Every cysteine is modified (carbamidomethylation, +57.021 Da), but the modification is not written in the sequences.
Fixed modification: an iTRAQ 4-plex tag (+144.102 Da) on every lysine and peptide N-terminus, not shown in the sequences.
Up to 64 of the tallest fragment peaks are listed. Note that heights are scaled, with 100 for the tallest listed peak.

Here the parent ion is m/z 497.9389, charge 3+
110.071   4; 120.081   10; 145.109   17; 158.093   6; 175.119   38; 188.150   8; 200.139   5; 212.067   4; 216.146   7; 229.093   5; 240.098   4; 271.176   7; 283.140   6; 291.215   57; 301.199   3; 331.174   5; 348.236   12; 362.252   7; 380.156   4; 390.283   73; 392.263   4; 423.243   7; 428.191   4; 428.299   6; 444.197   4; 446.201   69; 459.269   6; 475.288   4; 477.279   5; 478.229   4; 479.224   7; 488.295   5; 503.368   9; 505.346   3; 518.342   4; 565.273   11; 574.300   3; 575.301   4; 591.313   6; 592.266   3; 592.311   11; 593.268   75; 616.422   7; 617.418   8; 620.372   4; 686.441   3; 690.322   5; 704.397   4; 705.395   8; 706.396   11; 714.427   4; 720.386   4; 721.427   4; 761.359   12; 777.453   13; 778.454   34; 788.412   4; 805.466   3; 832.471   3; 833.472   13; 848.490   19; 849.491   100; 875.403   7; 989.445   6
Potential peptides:
- GEDFPANNIVK: 99%
PTMs: only the fixed ones
Chemical formula: C61[13C]6H106N16[15N]2O20
Precursor mass error: -1.6 ppm
Explained intensity: 46%
Cleavages seen: 9 of 10
Protein: Translocon-associated protein subunit alpha (Ssr1, Q9CY50)
Measured neutral mass: 1490.795 Da
Annotation: imm F (120.081), cleaved tag (145.109), internal NN (229.093), internal PAN (283.140), y1 (291.215), b2 (331.174), y2 (390.283), b3-H2O (428.191), b3 (446.201), y3 (503.368), a4 (565.273), b4 (593.268), b5 (690.322), y5-NH3 (714.427), b6 (761.359), b7 (875.403), b8 (989.445)

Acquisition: The sample comes from Mus musculus. Proteolysis was carried out with trypsin. Tandem mass spectra were obtained on Q Exactive.